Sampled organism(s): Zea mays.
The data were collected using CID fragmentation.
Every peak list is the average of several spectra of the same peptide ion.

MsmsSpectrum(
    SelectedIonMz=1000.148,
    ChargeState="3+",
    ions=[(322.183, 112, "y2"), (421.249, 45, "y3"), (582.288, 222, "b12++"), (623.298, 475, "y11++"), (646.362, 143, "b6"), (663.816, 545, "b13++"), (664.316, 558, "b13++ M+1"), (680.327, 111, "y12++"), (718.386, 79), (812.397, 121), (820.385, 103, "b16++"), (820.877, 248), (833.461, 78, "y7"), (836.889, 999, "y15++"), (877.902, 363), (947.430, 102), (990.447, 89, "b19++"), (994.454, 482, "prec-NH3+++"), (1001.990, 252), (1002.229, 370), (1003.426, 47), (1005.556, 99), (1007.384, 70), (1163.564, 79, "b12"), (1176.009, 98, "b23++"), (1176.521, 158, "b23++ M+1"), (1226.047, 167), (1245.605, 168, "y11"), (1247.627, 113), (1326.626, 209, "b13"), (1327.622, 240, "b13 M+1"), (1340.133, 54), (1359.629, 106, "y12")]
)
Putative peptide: VHPQALASSSQGYPSENPEADNAVQVFR
Confidence: 0.90
Molecular formula: C129H196N38O45
Intensity explained: 71%
Cleavages seen: 10 of 27